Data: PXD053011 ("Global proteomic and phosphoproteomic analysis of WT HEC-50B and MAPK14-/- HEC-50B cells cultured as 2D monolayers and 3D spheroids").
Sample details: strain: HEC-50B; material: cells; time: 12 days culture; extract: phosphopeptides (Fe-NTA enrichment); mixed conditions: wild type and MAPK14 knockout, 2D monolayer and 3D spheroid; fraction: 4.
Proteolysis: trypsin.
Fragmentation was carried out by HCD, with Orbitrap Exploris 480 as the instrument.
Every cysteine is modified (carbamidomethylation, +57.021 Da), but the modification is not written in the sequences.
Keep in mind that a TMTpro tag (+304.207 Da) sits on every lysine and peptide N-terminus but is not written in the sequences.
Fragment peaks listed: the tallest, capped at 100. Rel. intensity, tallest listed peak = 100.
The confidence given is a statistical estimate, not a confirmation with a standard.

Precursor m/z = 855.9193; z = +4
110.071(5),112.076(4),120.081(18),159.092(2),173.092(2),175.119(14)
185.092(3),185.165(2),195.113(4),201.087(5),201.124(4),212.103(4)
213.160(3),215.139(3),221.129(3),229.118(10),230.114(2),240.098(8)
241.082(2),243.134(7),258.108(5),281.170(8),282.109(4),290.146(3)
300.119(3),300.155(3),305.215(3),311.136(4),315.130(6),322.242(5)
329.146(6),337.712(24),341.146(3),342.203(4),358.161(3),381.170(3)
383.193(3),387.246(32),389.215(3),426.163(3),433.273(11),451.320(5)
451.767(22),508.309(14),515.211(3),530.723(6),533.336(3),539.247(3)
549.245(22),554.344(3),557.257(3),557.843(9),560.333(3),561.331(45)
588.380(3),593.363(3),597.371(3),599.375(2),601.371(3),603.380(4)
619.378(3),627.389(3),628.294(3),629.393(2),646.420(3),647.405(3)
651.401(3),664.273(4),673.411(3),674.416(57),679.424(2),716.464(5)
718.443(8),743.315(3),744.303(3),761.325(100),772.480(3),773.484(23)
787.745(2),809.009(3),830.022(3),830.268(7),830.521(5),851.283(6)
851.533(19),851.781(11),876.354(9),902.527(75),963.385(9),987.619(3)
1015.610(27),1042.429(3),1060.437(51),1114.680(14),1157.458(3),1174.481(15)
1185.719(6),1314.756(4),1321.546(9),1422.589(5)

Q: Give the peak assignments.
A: immonium F 120.081, int AE-CO 173.092, y1 175.119, int PS 185.092, int LV-CO 185.165, y3++ 195.113, int AE 201.087, int VE-CO 201.124, int NP 212.103, int LV 213.160, int EL-CO 215.139, int VE 229.118, int QT 230.114, int EQ-H2O 240.098, int EL 243.134, int EQ 258.108, int PSD-H2O 282.109, y2 290.146, int PSD 300.119, int VAE 300.155, cleaved tag 305.215, int AEQ-H2O 311.136, int QAD 315.130, int AEQ 329.146, int LVE 342.203, int DLE 358.161, y6++ 381.170, y3 389.215, b1 433.273, y9++ 530.723, a2 533.336, y4 549.245, b2 561.331, a3 646.420, y5 664.273, b3 674.416, y6-H2O 743.315, y6-NH3 744.303, y6 761.325, b4 773.484, y7 876.354, b5 902.527, y8 963.385, a6 987.619, b6 1015.610, y9-H2O 1042.429, y9 1060.437, b7 1114.680, y10-NH3 1157.458, y10 1174.481, b8 1185.719, b9 1314.756, y11 1321.546, y12 1422.589

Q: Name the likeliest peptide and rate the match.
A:
- QQLVELVAEQADLEQTFNPSDPDCVDR - secure

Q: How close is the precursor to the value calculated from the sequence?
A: We calculate m/z 855.9192, so the error is +0.2 ppm.

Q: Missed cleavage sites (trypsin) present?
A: None present.

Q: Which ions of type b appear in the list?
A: b1, b2, b3, b4, b5, b6, b7, b8 and b9.